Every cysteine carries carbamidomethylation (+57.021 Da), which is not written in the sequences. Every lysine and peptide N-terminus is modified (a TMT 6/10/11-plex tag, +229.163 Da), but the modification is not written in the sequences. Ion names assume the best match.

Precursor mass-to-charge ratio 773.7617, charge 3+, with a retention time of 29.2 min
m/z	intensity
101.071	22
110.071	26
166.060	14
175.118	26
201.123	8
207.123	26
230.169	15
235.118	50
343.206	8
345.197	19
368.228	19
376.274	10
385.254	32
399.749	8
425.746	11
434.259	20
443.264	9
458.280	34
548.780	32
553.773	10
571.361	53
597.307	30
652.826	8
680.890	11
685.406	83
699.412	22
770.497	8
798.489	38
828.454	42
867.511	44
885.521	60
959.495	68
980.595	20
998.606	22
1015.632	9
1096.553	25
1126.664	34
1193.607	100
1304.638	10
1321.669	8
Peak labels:
m/z 175.118: y1 +R
m/z 385.254: y3 +PL
m/z 699.412: y6 +QSV
m/z 828.454: y7 +E
m/z 959.495: y8 +M
m/z 1096.553: y9 +H
m/z 548.780: y9++
m/z 1193.607: y10 +P
m/z 597.307: y10++
m/z 1321.669: y11 +Q
m/z 345.197: b1 +D
m/z 458.280: b2 +L
m/z 571.361: b3 +L
m/z 685.406: b4 +N
m/z 798.489: b5 +L
m/z 885.521: b6 +S
m/z 998.606: b7 +L
m/z 1126.664: b8 +Q
m/z 680.890: b10++ +PH
m/z 368.228: y3-NH3
m/z 1304.638: y11-NH3
m/z 652.826: y11-NH3++
m/z 867.511: b6-H2O
m/z 980.595: b7-H2O
m/z 770.497: a5
m/z 201.123: internal-LS
m/z 207.123: internal-PH-CO
m/z 235.118: internal-PH
m/z 101.071: immonium Q
m/z 110.071: immonium H
m/z 230.169: tag ion
Call: DLLNLSLQPHMEQSVPLR - almost certain, 99%
Modified residues: only the fixed ones
Theoretical neutral mass: 2318.2619 Da
Explained intensity: 91%
Backbone bonds with an ion: 14 of 17
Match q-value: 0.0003
Measured neutral mass: 2318.263 Da
Order taken from the database: Q13-V15, P16-L17

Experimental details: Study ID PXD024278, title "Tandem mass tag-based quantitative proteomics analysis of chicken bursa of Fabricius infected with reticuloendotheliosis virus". The sample originates from Gallus gallus. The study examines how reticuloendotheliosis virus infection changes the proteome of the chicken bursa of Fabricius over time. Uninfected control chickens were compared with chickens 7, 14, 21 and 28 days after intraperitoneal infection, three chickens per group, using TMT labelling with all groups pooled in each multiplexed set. Sample details: strain: specific-pathogen-free chicken; material: bursa of Fabricius; fraction: 8. Peptides were generated by digestion with trypsin. The instrument in this experiment was Q Exactive Plus; ions were fragmented by HCD.